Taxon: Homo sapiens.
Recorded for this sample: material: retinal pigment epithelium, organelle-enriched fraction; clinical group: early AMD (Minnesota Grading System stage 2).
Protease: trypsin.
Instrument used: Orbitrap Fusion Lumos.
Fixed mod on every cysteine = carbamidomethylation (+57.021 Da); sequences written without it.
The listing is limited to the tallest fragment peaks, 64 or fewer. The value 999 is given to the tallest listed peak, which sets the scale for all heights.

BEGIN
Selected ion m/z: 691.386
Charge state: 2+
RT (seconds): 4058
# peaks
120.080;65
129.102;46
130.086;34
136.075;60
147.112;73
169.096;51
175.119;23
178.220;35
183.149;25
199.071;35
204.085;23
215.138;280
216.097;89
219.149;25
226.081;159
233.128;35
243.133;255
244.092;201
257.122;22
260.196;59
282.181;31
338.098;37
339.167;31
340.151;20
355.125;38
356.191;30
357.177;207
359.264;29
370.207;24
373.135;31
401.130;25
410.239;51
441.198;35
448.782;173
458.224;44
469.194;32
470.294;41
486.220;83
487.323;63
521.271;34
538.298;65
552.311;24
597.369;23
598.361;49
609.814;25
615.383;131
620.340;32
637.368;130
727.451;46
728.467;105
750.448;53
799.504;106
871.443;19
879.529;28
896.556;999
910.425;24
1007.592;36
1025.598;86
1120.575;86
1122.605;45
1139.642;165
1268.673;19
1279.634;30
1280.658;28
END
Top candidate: LENEPAIQQVLK - high, 99%
Modifications: none; Intensity explained: 83%; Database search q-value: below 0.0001; Organism: Homo sapiens; Residues whose order the peaks leave open: none
Annotated peaks: 147.112 (y(1)) | 260.196 (y(2)) | 359.264 (y(3)) | 487.323 (y(4)) | 615.383 (y(5)) | 728.467 (y(6)) | 799.504 (y(7)) | 896.556 (y(8)) | 448.782 (y(8)^2) | 1025.598 (y(9)) | 1139.642 (y(10)) | 1268.673 (y(11)) | 243.133 (b(2)) | 357.177 (b(3)) | 486.220 (b(4)) | 129.102 (y(1)-H2O) | 130.086 (y(1)-NH3) | 470.294 (y(4)-NH3) | 598.361 (y(5)-NH3) | 879.529 (y(8)-NH3) | 1007.592 (y(9)-H2O) | 1122.605 (y(10)-NH3) | 339.167 (b(3)-H2O) | 340.151 (b(3)-NH3) | 469.194 (b(4)-NH3) | 215.138 (a(2)) | 458.224 (a(4)) | 169.096 (int PA) | 216.097 (int EN-CO) | 226.081 (int EN-H2O) | 244.092 (int EN) | 257.122 (int QQ) | 282.181 (int PAI) | 355.125 (int ENE-H2O) | 356.191 (int QQV) | 370.207 (int IQQ) | 373.135 (int ENE) | 410.239 (int PAIQ) | 538.298 (int PAIQQ) | 637.368 (int PAIQQV)